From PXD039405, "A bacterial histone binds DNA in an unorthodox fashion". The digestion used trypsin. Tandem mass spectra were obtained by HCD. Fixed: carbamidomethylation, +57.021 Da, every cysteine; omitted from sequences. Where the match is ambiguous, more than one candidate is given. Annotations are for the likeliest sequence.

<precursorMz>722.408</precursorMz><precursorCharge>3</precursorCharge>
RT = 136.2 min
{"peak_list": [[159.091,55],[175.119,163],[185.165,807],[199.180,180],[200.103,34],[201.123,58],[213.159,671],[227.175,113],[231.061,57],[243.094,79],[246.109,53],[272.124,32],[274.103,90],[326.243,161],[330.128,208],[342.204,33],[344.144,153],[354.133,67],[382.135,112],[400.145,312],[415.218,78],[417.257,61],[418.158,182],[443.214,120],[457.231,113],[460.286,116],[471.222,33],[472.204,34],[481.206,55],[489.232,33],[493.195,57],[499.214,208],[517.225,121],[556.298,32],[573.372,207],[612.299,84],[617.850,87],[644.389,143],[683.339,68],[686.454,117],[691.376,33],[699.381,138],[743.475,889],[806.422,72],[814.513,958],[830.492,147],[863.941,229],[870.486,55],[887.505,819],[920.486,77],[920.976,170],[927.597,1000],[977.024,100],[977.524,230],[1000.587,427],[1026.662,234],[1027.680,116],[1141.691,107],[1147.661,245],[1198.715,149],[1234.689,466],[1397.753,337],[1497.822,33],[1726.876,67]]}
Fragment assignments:
175.119	y1+
417.257	y3+
644.389	y5+
830.492	y7+
887.505	y8+
1000.587	y9+
1147.661	y10+
1234.689	y11+
617.850	y11++
1397.753	y12+
699.381	y12++
806.422	y14++
1726.876	y15+
863.941	y15++
920.486	y16++
977.024	y17++
213.159	b2+
326.243	b3+
870.486	y8-NH3+
185.165	a2+
199.180	int LI-CO
227.175	int LI
231.061	int DD
330.128	int DDV
342.204	int LID
344.144	int IDD
443.214	int IDDV
457.231	int LIDD
493.195	int DDVY
977.524	y17++ 13C
Rank 1: IVLIDDVYSFLGSVNLNKR (high, 90%)
Monoisotopic mass: 2164.1892 Da
Bond coverage: 13 of 18
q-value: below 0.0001
From protein: Phospholipase (B9G79_11260, A0A1Z3N9F4)
Protein positions: 668-686
Order not fixed by the main ion series: I1-V2, D6-V7, S13-V14, N15-L16, N17-K18